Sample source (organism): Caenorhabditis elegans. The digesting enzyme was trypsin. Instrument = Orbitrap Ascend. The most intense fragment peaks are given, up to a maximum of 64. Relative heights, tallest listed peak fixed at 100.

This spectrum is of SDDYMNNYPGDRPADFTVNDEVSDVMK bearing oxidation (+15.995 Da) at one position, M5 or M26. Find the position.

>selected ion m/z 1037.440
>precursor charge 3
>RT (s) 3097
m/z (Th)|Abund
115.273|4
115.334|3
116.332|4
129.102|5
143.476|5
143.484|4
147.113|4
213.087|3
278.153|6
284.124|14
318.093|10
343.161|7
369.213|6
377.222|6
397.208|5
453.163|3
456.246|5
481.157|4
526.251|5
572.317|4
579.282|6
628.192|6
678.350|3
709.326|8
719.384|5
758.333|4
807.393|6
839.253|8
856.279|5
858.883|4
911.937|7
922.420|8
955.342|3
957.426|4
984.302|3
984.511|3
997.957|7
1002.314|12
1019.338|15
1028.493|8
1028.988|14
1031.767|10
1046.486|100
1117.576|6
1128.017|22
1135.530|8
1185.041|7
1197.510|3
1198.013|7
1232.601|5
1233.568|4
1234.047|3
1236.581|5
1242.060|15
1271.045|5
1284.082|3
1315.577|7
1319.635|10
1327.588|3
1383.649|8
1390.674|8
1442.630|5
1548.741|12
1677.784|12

M5, not M26, is consistent with y19^2 at 1046.486, y20^2 at 1128.017 and y22^2 at 1242.060. Modification site M5, peptide SDDYM[Oxidation]NNYPGDRPADFTVNDEVSDVMK.

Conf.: 0.99
Fragment matches:
m/z 1046.49: y19^2
m/z 1128.02: y20^2
m/z 1242.06: y22^2
m/z 1019.34: b8
m/z 284.12: PAD internal
m/z 1002.31: b8-NH3
m/z 1031.77: parent-NH3^3
m/z 318.09: b3
m/z 839.25: b7-NH3
m/z 1135.53: y10
m/z 922.42: y8
m/z 1383.65: y12
m/z 1185.04: y21^2
m/z 997.96: y18^2
m/z 1315.58: y23^2
m/z 911.94: y16^2
m/z 807.39: y7
m/z 278.15: y2
m/z 628.19: b5
m/z 579.28: y5
m/z 377.22: y3
m/z 1236.58: y11
m/z 129.10: y1-H2O
m/z 856.28: b7
m/z 481.16: b4
m/z 147.11: y1
m/z 678.35: y6
m/z 955.34: b8-CH4SO
m/z 453.16: a4